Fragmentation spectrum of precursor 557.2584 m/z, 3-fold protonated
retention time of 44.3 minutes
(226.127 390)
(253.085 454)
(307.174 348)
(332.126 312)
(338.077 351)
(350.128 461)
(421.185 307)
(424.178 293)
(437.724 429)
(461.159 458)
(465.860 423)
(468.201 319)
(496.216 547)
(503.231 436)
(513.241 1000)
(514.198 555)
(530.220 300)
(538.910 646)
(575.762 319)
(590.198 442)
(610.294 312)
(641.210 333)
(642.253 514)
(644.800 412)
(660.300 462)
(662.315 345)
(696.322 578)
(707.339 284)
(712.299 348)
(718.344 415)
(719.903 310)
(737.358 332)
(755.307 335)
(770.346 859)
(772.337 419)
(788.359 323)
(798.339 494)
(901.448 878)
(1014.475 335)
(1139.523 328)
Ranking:
1. YADYQQIQFNHDK | 0.99
Modifications: none
Chemical formula: C75H104N20O24
Precursor error: +0.1 ppm
Bond coverage: 6 of 12
Precursor neutral mass: 1668.753 Da
Interpreted peaks:
(226.127 390) unknown
(253.085 454) unknown
(307.174 348) unknown
(332.126 312) b3-18
(338.077 351) unknown
(350.128 461) b3
(421.185 307) unknown
(424.178 293) unknown
(437.724 429) unknown
(461.159 458) unknown
(465.860 423) unknown
(468.201 319) unknown
(496.216 547) y4-17
(503.231 436) unknown
(513.241 1000) y4
(514.198 555) internal-FNHD
(530.220 300) unknown
(538.910 646) unknown
(575.762 319) unknown
(590.198 442) unknown
(610.294 312) unknown
(641.210 333) unknown
(642.253 514) unknown
(644.800 412) unknown
(660.300 462) y5
(662.315 345) unknown
(696.322 578) unknown
(707.339 284) unknown
(712.299 348) unknown
(718.344 415) y11(2+)
(719.903 310) unknown
(737.358 332) unknown
(755.307 335) unknown
(770.346 859) y6-18
(772.337 419) unknown
(788.359 323) y6
(798.339 494) unknown
(901.448 878) y7
(1014.475 335) unknown
(1139.523 328) b9-18

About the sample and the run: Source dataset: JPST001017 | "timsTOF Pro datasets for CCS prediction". Taxonomy: Escherichia coli. Tryptic digest of Escherichia coli proteins was fractionated by strong cation exchange (SCX) StageTips and measured on a trapped ion mobility instrument. The data serve to test a model that predicts peptide collision cross section (CCS) values. Recorded for this sample: run type: fraction series; extract: tryptic digest, SCX StageTip fractionation; fraction: SCX fraction 1. Protease used: trypsin. The spectra were recorded on timsTOF Pro.